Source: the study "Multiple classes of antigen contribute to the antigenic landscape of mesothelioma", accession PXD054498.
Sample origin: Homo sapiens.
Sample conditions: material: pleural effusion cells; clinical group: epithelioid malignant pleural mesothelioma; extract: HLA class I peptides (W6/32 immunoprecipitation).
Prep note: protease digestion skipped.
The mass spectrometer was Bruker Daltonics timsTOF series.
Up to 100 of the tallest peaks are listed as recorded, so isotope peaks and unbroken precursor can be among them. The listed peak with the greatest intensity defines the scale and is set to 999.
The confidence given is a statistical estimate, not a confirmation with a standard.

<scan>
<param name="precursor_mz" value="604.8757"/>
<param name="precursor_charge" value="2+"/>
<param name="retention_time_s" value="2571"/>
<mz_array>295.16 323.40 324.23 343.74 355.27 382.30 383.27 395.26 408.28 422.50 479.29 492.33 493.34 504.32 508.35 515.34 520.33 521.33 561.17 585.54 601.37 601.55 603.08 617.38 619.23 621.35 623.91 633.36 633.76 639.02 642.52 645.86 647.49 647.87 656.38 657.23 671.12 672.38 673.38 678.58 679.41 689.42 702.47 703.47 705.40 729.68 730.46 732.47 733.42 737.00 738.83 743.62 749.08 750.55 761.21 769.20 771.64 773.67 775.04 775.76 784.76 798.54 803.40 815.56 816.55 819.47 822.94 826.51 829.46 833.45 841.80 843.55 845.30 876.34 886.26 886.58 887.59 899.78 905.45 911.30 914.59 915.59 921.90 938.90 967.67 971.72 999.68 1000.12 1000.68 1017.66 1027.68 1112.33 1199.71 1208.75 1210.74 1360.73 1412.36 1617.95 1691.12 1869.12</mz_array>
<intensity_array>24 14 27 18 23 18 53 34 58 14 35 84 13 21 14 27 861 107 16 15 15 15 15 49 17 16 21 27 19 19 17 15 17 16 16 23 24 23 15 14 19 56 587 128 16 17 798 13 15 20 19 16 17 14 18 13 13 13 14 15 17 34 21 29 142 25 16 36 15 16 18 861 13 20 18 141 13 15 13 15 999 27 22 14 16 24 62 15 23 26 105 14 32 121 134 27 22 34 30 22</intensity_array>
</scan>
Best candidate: RIIHPLIALY
P(correct): 99%
Other contenders: none close
Theoretical neutral mass: 1207.7441 Da; Precursor mass error: -6.0 ppm; Protein: Sterile alpha motif domain-containing protein 9-like (SAMD9L, Q8IVG5); Observed mass: 1207.737 Da
Ion assignments:
* 295.16 = y2
* 479.29 = y4
* 689.42 = y6
* 383.27 = b3
* 520.33 = b4
* 617.38 = b5
* 730.46 = b6
* 843.55 = b7
* 914.59 = b8
* 1027.68 = b9
* 355.27 = a3
* 492.33 = a4
* 702.47 = a6
* 815.56 = a7
* 886.58 = a8
* 999.68 = a9
* 1208.75 = precursor
* 324.23 = PLI internal
* 395.26 = PLIA internal
* 508.35 = PLIAL internal
* 493.34 = a4 isotope
* 521.33 = b4 isotope
* 703.47 = a6 isotope
* 887.59 = a8 isotope
* 915.59 = b8 isotope
* 1000.68 = a9 isotope